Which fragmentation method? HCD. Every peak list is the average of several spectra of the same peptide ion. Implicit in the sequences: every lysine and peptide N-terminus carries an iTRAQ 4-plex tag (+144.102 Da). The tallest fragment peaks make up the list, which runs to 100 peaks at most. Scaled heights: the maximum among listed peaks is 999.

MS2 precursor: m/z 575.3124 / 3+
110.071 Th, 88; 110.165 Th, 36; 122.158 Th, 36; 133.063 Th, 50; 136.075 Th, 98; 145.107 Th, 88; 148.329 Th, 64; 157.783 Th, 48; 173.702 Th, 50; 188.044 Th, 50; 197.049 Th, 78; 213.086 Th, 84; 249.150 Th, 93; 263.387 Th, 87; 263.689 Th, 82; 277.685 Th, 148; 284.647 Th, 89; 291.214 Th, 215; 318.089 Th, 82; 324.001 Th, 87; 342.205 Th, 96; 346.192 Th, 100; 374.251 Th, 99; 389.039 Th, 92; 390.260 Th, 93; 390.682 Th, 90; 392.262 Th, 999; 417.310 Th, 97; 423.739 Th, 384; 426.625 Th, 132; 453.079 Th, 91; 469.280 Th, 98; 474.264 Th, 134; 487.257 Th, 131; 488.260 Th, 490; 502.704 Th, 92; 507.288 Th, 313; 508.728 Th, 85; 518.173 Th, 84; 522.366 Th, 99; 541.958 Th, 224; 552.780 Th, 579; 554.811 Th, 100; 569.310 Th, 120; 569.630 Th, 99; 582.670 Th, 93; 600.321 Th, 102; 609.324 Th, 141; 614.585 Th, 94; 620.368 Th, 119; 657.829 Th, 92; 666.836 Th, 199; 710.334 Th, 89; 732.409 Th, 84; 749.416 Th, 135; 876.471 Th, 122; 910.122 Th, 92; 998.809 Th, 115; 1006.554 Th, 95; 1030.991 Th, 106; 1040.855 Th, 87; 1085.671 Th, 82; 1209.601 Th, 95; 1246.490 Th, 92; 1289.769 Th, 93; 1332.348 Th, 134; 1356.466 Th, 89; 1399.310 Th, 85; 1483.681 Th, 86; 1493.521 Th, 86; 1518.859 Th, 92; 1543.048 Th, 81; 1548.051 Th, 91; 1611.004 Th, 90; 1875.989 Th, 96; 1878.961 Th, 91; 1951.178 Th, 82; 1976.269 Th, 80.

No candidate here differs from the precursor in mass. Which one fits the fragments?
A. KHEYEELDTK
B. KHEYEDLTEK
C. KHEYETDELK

A, KHEYEELDTK. Looking at matched b and y ions, we get 13 for A, 7 for B and 7 for C.

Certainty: almost certain
Fragment annotation: imm. H (110.071); imm. Y (136.075); cleaved tag (145.107); b2++ (277.685); y1+ (291.214); b3++ (342.205); y2-H2O+ (374.251); y2+ (392.262); b1+ (417.310); b4++ (423.739); b5++ (488.260); y3+ (507.288); b6++ (552.780); precursor-H2O+++ (569.310); precursor-NH3+++ (569.630); b7-H2O++ (600.321); b7++ (609.324); y4+ (620.368); b8-H2O++ (657.829); b8++ (666.836); y5+ (749.416)